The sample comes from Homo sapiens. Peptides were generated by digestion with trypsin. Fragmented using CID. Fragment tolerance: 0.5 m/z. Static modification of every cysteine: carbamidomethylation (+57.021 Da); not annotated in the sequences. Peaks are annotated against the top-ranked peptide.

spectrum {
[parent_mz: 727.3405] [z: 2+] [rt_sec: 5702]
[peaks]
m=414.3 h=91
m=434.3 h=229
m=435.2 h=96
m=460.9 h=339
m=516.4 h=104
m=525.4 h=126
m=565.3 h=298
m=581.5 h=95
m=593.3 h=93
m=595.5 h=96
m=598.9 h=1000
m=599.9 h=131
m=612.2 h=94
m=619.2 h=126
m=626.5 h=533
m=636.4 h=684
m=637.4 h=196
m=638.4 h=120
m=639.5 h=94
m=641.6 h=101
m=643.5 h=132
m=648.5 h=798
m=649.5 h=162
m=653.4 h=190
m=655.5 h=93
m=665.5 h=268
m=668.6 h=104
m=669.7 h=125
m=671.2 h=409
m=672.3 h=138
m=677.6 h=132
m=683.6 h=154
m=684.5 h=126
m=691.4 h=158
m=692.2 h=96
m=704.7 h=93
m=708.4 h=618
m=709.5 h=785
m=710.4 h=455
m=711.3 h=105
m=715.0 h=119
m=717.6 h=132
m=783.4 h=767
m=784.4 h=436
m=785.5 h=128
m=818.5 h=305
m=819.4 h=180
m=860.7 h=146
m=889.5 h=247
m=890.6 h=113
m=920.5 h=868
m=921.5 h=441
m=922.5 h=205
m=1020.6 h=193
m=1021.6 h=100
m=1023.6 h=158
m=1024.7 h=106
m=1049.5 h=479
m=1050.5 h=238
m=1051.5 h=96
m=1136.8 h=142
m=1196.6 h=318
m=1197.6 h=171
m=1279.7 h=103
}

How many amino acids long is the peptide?
12 amino acid residues.

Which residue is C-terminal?
Arginine (R).

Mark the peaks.
y_3 = 434.3, y_4 = 565.3, y_5 = 636.4, y_6 = 783.4, y_7 = 920.5, y_7^2 = 460.9, y_8 = 1049.5, y_8^2 = 525.4, y_9 = 1196.6, y_9^2 = 598.9, y_10^2 = 648.5, b_7 = 818.5, b_8 = 889.5, b_9 = 1020.6, b_11 = 1279.7, b_6-18 = 653.4, y_5 isotope = 637.4, y_6 isotope = 784.4, b_7 isotope = 819.4, b_8 isotope = 890.6, y_7 isotope = 921.5, b_9 isotope = 1021.6, y_8 isotope = 1050.5, y_9 isotope = 1197.6

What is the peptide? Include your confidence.
SAVFEHFAMMQR [confident, 99%]

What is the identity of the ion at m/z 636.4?
The ion at m/z 636.4 is y_5, corresponding to the last 5 residues (AMMQR), charge 1+.